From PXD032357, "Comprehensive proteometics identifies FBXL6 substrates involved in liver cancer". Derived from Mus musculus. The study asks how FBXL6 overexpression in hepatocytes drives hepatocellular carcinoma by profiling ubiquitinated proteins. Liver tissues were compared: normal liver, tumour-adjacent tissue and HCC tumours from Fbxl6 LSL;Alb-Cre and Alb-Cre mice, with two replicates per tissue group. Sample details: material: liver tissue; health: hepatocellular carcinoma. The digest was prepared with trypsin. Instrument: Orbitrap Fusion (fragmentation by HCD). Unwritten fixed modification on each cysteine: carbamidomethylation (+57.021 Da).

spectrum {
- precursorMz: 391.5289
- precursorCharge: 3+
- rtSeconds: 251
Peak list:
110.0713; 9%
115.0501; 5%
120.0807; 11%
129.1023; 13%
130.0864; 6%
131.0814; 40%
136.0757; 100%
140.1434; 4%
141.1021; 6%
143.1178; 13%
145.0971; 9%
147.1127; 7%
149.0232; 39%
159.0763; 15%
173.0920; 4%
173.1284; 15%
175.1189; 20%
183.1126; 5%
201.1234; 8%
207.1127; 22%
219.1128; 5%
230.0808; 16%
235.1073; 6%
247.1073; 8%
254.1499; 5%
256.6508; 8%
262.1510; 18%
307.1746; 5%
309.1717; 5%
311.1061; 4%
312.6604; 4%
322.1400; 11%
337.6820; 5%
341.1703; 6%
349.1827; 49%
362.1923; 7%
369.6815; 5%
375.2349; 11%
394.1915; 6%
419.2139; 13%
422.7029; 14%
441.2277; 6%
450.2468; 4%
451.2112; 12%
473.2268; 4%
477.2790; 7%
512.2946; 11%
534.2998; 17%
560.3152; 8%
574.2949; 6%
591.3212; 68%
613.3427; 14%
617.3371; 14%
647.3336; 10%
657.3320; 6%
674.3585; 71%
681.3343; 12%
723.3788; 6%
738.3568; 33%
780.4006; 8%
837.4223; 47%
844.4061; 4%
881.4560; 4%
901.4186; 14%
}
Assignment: ISAYM(+15.99)K(+114.04)SSR
Chance of being right: 0.99
Could also be: none in contention
Modifications: oxidation on M5 and a diglycine remnant of ubiquitin on K6; Molecular formula: C48H81N15O17S; Monoisotopic mass: 1171.5656 Da; Precursor error: -0.6 ppm; Backbone bonds with an ion: 7 of 8; Precursor neutral mass: 1171.565 Da
Fragment assignments: 136.0757 [imm. Y] | 173.1284 [a(2)] | 175.1189 [y(1)] | 183.1126 [b(2)-H2O] | 201.1234 [b(2)] | 254.1499 [b(3)-H2O] | 262.1510 [y(2)] | 322.1400 [int SAY] | 337.6820 [y(5)-CH4SO²⁺] | 349.1827 [y(3)] | 369.6815 [y(5)²⁺] | 419.2139 [y(6)-CH4SO²⁺] | 451.2112 [y(6)²⁺] | 574.2949 [y(4)-NH3] | 591.3212 [y(4)] | 674.3585 [y(5)-CH4SO] | 738.3568 [y(5)] | 837.4223 [y(6)-CH4SO] | 901.4186 [y(6)]